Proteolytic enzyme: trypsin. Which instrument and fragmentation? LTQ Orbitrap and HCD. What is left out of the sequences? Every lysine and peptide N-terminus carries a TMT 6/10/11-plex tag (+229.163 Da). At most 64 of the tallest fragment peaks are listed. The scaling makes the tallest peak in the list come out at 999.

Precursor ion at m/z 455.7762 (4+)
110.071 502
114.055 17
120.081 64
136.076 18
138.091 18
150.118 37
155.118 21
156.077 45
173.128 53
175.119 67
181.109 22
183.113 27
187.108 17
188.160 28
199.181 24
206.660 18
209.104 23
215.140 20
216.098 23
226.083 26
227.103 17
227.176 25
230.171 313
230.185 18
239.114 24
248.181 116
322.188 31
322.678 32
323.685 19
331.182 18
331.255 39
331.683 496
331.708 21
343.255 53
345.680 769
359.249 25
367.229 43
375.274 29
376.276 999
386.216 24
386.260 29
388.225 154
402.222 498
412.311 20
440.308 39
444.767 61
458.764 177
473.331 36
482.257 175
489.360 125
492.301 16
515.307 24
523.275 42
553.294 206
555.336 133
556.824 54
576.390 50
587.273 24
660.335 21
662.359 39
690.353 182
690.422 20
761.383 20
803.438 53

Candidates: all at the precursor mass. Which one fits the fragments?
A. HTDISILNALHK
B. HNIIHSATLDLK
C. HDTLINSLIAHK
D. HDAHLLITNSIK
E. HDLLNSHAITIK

HDAHLLITNSIK, labeled D.

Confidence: firm
Fragment assignments: imm H (110.071), int(AH-CO) (181.109), int(LL-CO) (199.181), int(AH) (209.104), int(IT) (215.140), int(TN) (216.098), int(LL) (227.176), intact tag (230.171), int(AHL) (322.188), b_4++ (345.680), y_1-NH3 (359.249), b_1 (367.229), y_1 (376.276), b_5++ (402.222), b_6++ (458.764), b_2 (482.257), y_2 (489.360), b_7++ (515.307), b_3 (553.294), b_8-H2O++ (556.824), y_3 (576.390), a_4 (662.359), b_4 (690.353), b_5 (803.438)